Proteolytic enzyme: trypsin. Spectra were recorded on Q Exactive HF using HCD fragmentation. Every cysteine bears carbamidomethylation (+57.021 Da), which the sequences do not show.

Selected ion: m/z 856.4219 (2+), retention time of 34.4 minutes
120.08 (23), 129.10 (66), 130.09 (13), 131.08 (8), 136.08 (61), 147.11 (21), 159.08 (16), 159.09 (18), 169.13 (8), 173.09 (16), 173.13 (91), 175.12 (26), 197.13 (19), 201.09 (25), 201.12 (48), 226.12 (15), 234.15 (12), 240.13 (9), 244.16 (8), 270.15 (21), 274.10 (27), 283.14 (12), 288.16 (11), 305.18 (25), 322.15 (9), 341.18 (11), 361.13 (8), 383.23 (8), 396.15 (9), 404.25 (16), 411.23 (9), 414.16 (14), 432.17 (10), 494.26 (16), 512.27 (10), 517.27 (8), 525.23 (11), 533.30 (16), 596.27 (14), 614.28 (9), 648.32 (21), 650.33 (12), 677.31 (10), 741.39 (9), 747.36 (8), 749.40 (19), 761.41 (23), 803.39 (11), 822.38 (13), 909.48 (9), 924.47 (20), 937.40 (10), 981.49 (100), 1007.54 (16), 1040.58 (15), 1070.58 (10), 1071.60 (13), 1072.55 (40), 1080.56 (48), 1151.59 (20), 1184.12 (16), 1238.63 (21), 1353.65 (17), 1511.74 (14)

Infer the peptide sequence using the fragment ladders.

The precursor sits at m/z 856.4219 with charge 2+, so the neutral mass is 1710.829 Da.

y series, read from the C-terminus, beginning at water plus a proton (19.018):
y1 147.11: +128.09 = K
y2 234.15: +87.04 = S
y3 305.18: +71.03 = A
y4 404.25: +99.07 = V
y5 533.30: +129.05 = E
y6 648.32: +115.02 = perhaps D
y7 761.41: +113.09 = L/I
y8 924.47: +163.06 = Y
y9 981.49: +57.02 = G
y10 1080.56: +99.07 = V
y11 1151.59: +71.03 = A
y12 1238.63: +87.04 = S
y13 1353.65: +115.02 = D
y? 1511.74: +158.09 = a gap, not read here
MH+ minus the last y ion: 200.10 = a gap that fits A + E, or L/I + S, or T + V (order open)

b ladder from the N-terminus, baseline proton = 1.007:
b2 201.12: +200.11 = a gap that fits L/I + S, or T + V (order open)
b3 288.16: +87.04 = S

From b 288.16, y 1353.65 and the neutral mass: 71.03 = A

Reading, N- to C-terminus: <gap 200.11>SADSAVGYL<gap 115.02>EVASK (unresolved stretches are given as masses). L = Leu or Ile.

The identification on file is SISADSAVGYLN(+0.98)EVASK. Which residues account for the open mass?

200.11 Da is SI, whose residues add up to 200.116.
115.02 Da is N(+0.98), whose residues add up to 115.027.
Whole peptide: calculated 1710.831 Da, measured 1710.829.

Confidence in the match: 99%
Fragment matches: y1-18 at 129.10, y1-17 at 130.09, int. SA-28 at 131.08, imm(Y) at 136.08, y1 at 147.11, int. SA at 159.08, a2 at 173.13, b2 at 201.12, y2 at 234.15, b3-18 at 270.15, int. SAD at 274.10, b3 at 288.16, y3 at 305.18, b4-18 at 341.18, int. SADS at 361.13, y4 at 404.25, y5 at 533.30, b7-18 at 614.28, y6 at 648.32, y15-18^2 at 747.36, y7 at 761.41, y8 at 924.47, y9 at 981.49, y10 at 1080.56, y11 at 1151.59, y12 at 1238.63, y13 at 1353.65, y15 at 1511.74